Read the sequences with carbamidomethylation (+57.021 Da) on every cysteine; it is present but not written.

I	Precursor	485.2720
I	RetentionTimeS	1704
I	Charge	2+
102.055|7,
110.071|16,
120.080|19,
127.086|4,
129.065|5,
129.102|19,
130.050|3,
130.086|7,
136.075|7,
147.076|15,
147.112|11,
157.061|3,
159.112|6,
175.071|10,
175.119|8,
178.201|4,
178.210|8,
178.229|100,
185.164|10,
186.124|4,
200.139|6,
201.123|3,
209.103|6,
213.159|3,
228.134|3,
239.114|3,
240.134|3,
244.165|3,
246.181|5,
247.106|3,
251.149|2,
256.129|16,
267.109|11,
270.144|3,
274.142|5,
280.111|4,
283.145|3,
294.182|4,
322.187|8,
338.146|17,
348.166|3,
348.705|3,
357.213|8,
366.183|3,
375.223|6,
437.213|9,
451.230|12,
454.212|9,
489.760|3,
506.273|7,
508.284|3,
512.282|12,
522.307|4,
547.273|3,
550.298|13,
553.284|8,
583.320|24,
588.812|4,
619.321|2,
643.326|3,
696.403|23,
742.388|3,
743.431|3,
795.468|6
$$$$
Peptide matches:
- SSVIAHEVK, probability 99%
Formula: C42H72N12O14
Error: +0.4 ppm
Intensity explained: 44%
Bonds covered: 7 of 8
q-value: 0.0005
Peptide ends: one end was not made by the enzyme
Order not fixed by the main ion series: none
Fragment assignments:
* 583.32 = y5
* 696.40 = y6
* 129.10 = y1-H2O
* 338.15 = AHE internal
* 256.13 = b3-H2O
* 110.07 = immonium H
* 147.08 = a2
* 451.23 = IAHE internal
* 512.28 = y4
* 147.11 = y1
* 175.07 = b2
* 437.21 = AHEV internal
* 357.21 = y3-H2O
* 322.19 = IAH internal
* 130.09 = y1-NH3
* 102.06 = immonium E
* 375.22 = y3
* 795.47 = y7
* 246.18 = y2
* 274.14 = b3
* 348.71 = y6++
* 157.06 = b2-H2O

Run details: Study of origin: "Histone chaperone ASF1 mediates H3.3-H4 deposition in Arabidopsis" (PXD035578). The sample material stems from Arabidopsis thaliana. Experimental condition: strain: Col-0; method: IP-MS, 140 min gradient, Orbitrap. Cleaved with trypsin. Frag. method: HCD.